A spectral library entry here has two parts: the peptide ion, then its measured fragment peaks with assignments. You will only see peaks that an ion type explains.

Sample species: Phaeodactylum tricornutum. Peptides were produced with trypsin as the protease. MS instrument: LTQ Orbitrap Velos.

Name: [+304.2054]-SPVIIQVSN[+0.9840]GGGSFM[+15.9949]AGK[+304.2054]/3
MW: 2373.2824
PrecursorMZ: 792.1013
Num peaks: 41
101.071 10 imm(Q)
200.139 4 internal QV-CO
228.135 3 internal QV
242.150 22 internal IQ
305.210 9 cleaved tag
310.213 3 internal PVI
355.230 4 internal IIQ
363.709 6 y4²⁺
392.243 34 b1
437.240 4 y5²⁺
451.316 14 y1
508.337 36 y2
551.353 3 internal PVIIQ
560.367 5 a3
579.375 35 y3
588.363 64 b3
662.412 9 y4-CH4SO
667.320 8 y11²⁺
673.454 8 a4
701.447 100 b4
726.408 17 y4
809.482 5 y5-CH4SO
814.532 44 b5
873.480 8 y5
914.590 3 a6
942.590 40 b6
960.504 4 y6
1010.548 4 y8-CH4SO
1017.530 4 y7
1041.657 13 b7
1067.574 6 y9-CH4SO
1074.552 6 y8
1128.694 6 b8
1131.573 9 y9
1182.603 9 y10-CH4SO
1246.601 13 y10
1269.636 15 y11-CH4SO
1315.616 5 y11-H2O
1333.630 21 y11
1368.707 3 y12-CH4SO
1432.708 5 y12
Probability: 0.99

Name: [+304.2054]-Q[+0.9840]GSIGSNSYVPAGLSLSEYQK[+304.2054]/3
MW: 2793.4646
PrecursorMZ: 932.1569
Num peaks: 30
136.076 72 imm(Y)
226.119 38 internal PAG
305.209 16 cleaved tag
339.202 19 internal PAGL
426.235 14 internal PAGLS
434.251 16 b1
451.314 35 y1
491.275 15 b2
562.349 9 y2-NH3
578.303 13 b3
579.373 17 y2
691.391 23 b4
742.436 36 y3
748.414 13 b5
748.914 33 y11²⁺
835.445 8 b6
871.470 16 y4
949.475 11 b7
958.511 44 y5
1018.507 31 b8-H2O
1036.518 46 b8
1071.595 18 y6
1158.630 30 y7
1171.582 17 a9
1181.571 18 b9-H2O
1199.582 64 b9
1270.654 11 a10
1298.650 100 b10
1328.741 10 y9
1496.824 56 y11
Probability: 0.99